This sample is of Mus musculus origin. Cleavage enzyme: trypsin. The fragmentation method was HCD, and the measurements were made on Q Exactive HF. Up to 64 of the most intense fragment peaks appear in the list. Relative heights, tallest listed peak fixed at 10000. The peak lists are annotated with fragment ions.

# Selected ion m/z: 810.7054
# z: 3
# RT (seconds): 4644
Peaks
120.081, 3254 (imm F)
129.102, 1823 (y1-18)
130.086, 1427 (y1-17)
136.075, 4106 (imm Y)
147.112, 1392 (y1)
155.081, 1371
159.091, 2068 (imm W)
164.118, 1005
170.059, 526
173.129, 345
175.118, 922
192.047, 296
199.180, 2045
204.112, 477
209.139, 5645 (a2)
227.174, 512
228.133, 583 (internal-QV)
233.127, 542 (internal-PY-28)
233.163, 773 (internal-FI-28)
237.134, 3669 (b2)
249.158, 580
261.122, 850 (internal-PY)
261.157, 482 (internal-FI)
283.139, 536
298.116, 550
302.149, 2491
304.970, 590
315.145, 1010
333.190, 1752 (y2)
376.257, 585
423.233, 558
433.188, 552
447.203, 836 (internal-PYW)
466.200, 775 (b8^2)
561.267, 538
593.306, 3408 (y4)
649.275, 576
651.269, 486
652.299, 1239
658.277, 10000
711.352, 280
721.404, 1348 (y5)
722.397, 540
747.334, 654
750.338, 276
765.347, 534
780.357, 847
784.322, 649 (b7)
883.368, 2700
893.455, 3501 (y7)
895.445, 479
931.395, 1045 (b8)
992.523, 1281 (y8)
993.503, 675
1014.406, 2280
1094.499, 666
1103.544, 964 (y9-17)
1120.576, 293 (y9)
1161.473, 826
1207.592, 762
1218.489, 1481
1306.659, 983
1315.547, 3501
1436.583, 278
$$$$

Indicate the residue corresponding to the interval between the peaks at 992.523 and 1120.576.
Gap of 128.053 observed, consistent with residue mass 128.059 for glutamine (Q).

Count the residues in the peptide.
A total of 20 residues.

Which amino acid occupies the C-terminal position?
K, that is, lysine.

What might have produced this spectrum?
1. HVTEDCVFIYCQVGDKPYWK	99%

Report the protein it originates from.
Thioredoxin domain-containing protein 17 (Txndc17, Q9CQM5), residues 59 to 78.